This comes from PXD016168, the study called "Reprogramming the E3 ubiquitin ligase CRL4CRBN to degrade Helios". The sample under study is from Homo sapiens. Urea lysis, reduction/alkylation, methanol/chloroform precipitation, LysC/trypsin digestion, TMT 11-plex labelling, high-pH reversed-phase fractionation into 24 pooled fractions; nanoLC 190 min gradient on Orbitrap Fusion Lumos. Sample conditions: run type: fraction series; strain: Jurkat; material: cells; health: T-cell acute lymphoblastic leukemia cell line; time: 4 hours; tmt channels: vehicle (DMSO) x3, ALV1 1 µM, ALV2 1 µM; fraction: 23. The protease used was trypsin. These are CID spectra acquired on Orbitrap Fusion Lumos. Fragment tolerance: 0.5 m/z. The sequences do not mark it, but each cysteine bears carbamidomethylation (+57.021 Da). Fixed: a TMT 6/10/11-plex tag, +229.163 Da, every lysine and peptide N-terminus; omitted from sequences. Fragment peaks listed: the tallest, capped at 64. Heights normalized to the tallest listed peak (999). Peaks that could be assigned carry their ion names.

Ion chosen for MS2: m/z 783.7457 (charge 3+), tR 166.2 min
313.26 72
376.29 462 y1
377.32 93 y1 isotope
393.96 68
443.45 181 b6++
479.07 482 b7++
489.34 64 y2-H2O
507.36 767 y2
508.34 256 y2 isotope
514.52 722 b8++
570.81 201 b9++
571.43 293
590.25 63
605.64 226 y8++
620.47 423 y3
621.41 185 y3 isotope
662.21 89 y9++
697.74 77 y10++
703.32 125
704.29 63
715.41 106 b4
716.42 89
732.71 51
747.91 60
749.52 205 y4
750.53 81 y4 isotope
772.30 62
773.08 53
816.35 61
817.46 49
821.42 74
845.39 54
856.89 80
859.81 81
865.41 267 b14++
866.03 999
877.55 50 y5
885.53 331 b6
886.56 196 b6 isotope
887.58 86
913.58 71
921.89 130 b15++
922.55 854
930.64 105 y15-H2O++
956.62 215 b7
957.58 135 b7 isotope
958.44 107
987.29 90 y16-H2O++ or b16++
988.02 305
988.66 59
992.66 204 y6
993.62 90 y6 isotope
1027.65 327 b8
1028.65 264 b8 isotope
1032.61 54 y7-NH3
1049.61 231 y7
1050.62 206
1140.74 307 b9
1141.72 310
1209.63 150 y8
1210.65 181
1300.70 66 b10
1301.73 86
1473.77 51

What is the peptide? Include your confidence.
#1 ELNEAVAALCGDQEIMK (0.99)

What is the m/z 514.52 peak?
Ion: b8++. m/z: 514.52. Corresponds to the first 8 residues (ELNEAVAA), charge 2+.

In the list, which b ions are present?
b4, b6, b7, b8, b9, b10, b14 and b15.

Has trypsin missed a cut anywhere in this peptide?
Missed cleavages: none.